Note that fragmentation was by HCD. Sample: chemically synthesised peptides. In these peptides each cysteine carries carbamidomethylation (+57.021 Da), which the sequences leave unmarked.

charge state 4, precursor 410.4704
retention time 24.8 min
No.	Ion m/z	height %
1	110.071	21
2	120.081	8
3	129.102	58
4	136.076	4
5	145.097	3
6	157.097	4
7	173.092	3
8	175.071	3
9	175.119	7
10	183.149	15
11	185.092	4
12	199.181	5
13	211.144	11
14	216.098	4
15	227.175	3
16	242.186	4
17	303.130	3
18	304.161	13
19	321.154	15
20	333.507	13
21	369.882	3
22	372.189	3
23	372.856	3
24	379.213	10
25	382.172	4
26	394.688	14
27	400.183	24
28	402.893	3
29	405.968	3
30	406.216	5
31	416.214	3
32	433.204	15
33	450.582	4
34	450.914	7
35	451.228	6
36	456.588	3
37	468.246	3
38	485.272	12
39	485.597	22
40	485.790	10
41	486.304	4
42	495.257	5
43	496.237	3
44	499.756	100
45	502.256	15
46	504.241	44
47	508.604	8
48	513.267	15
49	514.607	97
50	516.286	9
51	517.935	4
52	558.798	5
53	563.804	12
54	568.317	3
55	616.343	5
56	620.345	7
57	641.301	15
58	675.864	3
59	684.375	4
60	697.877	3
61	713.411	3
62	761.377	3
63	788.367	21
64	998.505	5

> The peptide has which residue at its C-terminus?
R, that is, arginine.

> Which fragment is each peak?
175.119 [y1] | 304.161 [y2] | 433.204 [y3] | 504.241 [y4] | 641.301 [y5] | 321.154 [y5^2] | 788.367 [y6] | 394.688 [y6^2] | 451.228 [y7^2] | 998.505 [y8] | 499.756 [y8^2] | 333.507 [y8^3] | 563.804 [y9^2] | 620.345 [y10^2] | 684.375 [y11^2] | 456.588 [y11^3] | 485.597 [y12^3] | 514.607 [y13^3] | 185.092 [b2] | 400.183 [b4] | 513.267 [b5] | 568.317 [b10^2] | 379.213 [b10^3] | 402.893 [b11^3] | 675.864 [y11-17^2] | 382.172 [b4-18] | 495.257 [b5-18] | 496.237 [b5-17] | 157.097 [a2] | 372.189 [a4] | 485.272 [a5] | 405.968 [precursor-18^4] | 406.216 [precursor-17^4] | 175.071 [int. SS] | 183.149 [int. PI-28] | 211.144 [int. PI] | 216.098 [int. SQ] | 242.186 [int. LK] | 303.130 [int. SSQ] | 416.214 [int. SSQL] | 486.304 [int. KPIF] | 110.071 [imm(H)] | 120.081 [imm(F)]

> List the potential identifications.
PSSQLKPIFHAEER
Match probability: 99%

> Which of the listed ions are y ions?
y1, y2, y3, y4, y5, y6, y7, y8, y9, y10, y11, y12 and y13.

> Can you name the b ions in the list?
b2, b4, b5, b10 and b11.

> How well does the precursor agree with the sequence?
The mass error is 0.0 ppm, as the calculated m/z is 410.4704.

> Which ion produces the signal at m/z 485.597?
Identity of m/z 485.597: y12^3 - the last 12 residues (SQLKPIFHAEER), charge 3+.